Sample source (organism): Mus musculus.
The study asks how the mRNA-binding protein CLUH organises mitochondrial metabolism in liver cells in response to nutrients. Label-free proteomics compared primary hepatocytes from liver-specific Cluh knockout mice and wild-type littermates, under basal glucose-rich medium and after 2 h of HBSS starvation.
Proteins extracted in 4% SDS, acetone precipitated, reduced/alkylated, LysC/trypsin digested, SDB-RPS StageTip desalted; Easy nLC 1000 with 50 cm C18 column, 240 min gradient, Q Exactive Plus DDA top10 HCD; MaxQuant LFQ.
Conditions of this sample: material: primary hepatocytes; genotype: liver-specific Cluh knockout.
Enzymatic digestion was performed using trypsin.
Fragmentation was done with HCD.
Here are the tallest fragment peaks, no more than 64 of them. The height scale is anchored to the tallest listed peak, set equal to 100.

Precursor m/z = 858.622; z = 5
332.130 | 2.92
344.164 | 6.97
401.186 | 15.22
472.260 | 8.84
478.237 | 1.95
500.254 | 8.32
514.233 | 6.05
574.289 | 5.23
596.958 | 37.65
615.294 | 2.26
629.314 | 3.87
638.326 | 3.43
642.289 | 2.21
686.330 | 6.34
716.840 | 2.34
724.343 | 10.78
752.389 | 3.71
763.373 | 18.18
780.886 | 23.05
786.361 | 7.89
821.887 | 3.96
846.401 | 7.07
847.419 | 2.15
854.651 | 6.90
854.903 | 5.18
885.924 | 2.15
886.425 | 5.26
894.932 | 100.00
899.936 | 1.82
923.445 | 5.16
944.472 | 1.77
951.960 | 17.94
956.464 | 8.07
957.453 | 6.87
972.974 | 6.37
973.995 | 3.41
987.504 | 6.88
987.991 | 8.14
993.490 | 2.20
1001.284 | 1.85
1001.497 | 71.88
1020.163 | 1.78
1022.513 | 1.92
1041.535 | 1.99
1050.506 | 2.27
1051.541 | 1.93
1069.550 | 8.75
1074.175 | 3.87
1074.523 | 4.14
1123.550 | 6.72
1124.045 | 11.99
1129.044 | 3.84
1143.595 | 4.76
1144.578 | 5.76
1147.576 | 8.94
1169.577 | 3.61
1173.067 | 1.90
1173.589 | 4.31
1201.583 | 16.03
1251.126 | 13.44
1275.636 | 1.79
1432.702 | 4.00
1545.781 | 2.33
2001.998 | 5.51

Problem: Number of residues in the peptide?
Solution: 40 amino acid residues.

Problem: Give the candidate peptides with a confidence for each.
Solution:
1. AFITHGGTNGIYEAIYHGVPM(+15.99)VGVPMLGDQPHNIAHMEAK, probability 99%

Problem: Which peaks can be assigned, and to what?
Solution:
332.130 internal-MEA
344.164 internal-VPM(+15.99)
401.186 internal-GVPM(+15.99)
478.237 y_4+
500.254 internal-PM(+15.99)VGV
514.233 internal-PMLGD
574.289 y_10++
596.958 y_16+++
615.294 y_5+
629.314 y_11-H2O++
638.326 y_11++
642.289 internal-PMLGDQ
686.330 y_6+
716.840 b_14++
724.343 y_13++
763.373 y_21+++
780.886 y_14++
846.401 y_15++
885.924 y_16-H2O++
886.425 y_16-NH3++
894.932 y_16++
923.445 b_17++
944.472 y_17++
951.960 b_18++
956.464 b_10+
972.974 y_18++
1001.497 b_19++
1022.513 y_19++
1050.506 y_9+
1051.541 b_11-H2O+
1069.550 b_11+
1074.175 y_29+++
1123.550 b_21++
1124.045 b_21++ isotope
1147.576 y_10+
1173.067 b_22++
1201.583 b_23++
1251.126 b_24++
1275.636 y_11+
1432.702 b_14+
1545.781 b_15+
2001.998 b_19+

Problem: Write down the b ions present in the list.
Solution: b10, b11, b14, b15, b17, b18, b19, b21, b22, b23 and b24.

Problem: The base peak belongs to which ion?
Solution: The annotation at m/z 894.932 is y_16++, which stands for the last 16 residues (PMLGDQPHNIAHMEAK), charge 2+.

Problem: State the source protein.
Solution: UDP-glucuronosyltransferase 2A3 (Ugt2a3, Q8BWQ1), residues 370 to 409.